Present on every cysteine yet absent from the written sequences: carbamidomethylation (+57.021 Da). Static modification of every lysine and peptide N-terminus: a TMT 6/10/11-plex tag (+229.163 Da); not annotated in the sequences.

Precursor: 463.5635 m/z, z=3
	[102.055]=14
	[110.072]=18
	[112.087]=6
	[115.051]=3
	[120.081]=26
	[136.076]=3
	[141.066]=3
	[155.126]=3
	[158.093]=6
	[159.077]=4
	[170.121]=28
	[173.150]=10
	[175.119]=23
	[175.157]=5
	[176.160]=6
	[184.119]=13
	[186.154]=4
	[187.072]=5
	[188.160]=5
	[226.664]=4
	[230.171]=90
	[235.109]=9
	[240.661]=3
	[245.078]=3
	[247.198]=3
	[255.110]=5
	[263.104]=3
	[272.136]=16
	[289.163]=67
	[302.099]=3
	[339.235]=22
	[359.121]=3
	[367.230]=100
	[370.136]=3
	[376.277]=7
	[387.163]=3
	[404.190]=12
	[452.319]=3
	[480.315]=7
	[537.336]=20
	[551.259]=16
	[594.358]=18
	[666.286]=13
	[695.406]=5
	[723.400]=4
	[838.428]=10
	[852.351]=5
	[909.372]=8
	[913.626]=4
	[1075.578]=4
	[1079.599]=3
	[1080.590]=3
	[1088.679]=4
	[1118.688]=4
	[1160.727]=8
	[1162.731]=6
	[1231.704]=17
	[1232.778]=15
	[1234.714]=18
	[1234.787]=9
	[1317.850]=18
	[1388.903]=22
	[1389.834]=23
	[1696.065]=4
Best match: HLGGEDFDNR, high
Mass error: +0.2 ppm | Intensity explained: 69% | Cleavage: one end was not made by the enzyme
What each peak is: 102.055 -> imm E | 110.072 -> imm H | 112.087 -> imm R-NH3 | 115.051 -> internal GG | 120.081 -> imm F | 158.093 -> y(1)-NH3 | 159.077 -> internal GE-CO | 175.119 -> y(1) | 184.119 -> b(1)^2 | 187.072 -> internal GE | 230.171 -> whole tag | 235.109 -> internal DF-CO | 240.661 -> b(2)^2 | 245.078 -> internal ED | 263.104 -> internal DF | 272.136 -> y(2)-NH3 | 289.163 -> y(2) | 302.099 -> internal GED | 339.235 -> a(1) | 359.121 -> internal GGED | 367.230 -> b(1) | 387.163 -> y(3)-NH3 | 404.190 -> y(3) | 452.319 -> a(2) | 480.315 -> b(2) | 537.336 -> b(3) | 551.259 -> y(4) | 594.358 -> b(4) | 666.286 -> y(5) | 695.406 -> a(5) | 723.400 -> b(5) | 838.428 -> b(6) | 852.351 -> y(7) | 909.372 -> y(8)

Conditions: The sample was obtained from Homo sapiens. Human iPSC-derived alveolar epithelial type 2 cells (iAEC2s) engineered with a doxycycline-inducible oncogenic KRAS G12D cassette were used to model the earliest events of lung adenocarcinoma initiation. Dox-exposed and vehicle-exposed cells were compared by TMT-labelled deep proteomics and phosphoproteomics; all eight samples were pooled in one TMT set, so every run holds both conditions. Sample conditions: strain: iPSC line with NKX2-1 GFP and SFTPC tdTomato reporters; material: iPSC-derived alveolar epithelial type 2 cells; genotype: doxycycline-inducible KRAS G12D in AAVS1; extract: whole proteome; tmt mix: doxycycline vs vehicle. Digestion was done with trypsin. Mass spectrometer: Q Exactive HF-X. Multiply charged fragments may be listed at their singly charged m/z, since the data were charge-deconvoluted.